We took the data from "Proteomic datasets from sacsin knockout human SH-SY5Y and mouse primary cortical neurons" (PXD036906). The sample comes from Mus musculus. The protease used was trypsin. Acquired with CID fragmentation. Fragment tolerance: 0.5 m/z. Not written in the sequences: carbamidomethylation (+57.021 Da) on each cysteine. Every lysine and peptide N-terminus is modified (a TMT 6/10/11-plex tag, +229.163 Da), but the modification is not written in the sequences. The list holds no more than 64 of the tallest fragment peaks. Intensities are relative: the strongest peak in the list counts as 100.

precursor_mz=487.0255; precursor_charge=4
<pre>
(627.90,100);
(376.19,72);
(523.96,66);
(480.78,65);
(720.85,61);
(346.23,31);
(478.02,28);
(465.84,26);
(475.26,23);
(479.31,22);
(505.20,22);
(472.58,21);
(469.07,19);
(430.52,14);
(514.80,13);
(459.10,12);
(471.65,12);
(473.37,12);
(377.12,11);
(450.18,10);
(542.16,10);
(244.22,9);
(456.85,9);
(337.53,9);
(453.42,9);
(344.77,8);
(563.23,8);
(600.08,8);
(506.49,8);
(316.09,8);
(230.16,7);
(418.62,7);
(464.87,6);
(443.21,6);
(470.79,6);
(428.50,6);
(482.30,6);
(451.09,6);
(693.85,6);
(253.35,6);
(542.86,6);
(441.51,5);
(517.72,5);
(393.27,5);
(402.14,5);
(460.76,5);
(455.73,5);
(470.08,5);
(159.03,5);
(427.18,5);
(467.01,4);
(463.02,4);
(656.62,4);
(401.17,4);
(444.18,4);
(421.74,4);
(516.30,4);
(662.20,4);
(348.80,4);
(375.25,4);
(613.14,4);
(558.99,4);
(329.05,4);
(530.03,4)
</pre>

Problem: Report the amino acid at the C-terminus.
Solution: K = lysine.

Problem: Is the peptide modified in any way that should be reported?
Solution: Negative.

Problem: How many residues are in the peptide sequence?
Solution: Residue count: 12.

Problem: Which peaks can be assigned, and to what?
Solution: 376.19 is y1, 505.20 is y2, 346.23 is y3++, 693.85 is y9++, 479.31 is b6++, 563.23 is b8++, 627.90 is b9++, 720.85 is b10++, 159.03 is imm. W, 377.12 is y1 isotope

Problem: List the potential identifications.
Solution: DTLELRPAEWEK
Confidence: 98%
Not ruled out: none close

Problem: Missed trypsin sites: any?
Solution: Zero missed sites.